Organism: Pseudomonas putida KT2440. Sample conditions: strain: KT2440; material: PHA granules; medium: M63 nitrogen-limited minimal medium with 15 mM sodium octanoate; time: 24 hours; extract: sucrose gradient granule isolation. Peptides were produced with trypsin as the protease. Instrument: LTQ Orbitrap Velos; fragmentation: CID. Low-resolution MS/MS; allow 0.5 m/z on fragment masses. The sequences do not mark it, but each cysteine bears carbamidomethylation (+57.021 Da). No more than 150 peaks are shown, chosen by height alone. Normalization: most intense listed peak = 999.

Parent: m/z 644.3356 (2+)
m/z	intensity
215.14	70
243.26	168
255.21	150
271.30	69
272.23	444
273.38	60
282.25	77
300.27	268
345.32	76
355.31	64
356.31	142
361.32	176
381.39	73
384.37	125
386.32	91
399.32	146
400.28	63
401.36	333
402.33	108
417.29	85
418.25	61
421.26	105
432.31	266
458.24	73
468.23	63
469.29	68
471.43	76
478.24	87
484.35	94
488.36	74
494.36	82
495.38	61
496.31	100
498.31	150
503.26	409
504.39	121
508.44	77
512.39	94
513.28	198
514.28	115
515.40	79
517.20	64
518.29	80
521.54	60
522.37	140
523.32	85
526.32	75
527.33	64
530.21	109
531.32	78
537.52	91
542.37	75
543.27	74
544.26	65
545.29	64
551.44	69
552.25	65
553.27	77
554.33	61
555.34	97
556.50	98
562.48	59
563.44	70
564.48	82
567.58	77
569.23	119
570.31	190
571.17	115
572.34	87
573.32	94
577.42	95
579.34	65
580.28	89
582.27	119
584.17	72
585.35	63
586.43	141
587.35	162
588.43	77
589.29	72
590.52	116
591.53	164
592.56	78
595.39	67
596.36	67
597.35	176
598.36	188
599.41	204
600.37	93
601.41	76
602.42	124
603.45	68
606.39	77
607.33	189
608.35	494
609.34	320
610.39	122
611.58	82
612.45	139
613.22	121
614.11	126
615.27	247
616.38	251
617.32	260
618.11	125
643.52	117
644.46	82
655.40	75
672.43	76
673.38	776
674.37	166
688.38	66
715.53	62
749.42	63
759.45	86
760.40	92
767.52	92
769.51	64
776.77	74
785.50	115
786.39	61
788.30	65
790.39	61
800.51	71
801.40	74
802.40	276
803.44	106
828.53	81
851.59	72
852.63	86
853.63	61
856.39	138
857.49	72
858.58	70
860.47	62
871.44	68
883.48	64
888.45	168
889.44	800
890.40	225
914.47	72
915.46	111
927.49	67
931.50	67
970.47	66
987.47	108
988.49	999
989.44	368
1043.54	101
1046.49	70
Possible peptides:
#1 WIVSEGLAAGER (almost certain, 99%)
Mods: none | Calculated mass: 1286.6619 Da | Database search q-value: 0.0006 | Protein's organism: Pseudomonas putida | Neutral mass: 1286.657 Da | Order not fixed by the main ion series: W1-I2, G10-R12
Assigned peaks:
m/z 988.49: y10
m/z 889.44: y9
m/z 673.38: y7
m/z 272.23: a2
m/z 503.26: y5
m/z 989.44: y10 13C
m/z 802.40: y8
m/z 300.27: b2
m/z 432.31: y4
m/z 616.38: y6
m/z 615.27: b5
m/z 890.40: y9 13C
m/z 361.32: y3
m/z 597.35: b5-H2O
m/z 674.37: y7 13C
m/z 587.35: a5
m/z 399.32: b3
m/z 856.39: b8
m/z 504.39: y5 13C
m/z 785.50: b7
m/z 803.44: y8 13C
m/z 282.25: b2-H2O
m/z 672.43: b6
m/z 655.40: y7-H2O
m/z 458.24: a4
m/z 857.49: b8 13C
m/z 871.44: y9-H2O
m/z 927.49: b9
m/z 970.47: y10-H2O
m/z 468.23: b4-H2O
m/z 786.39: b7 13C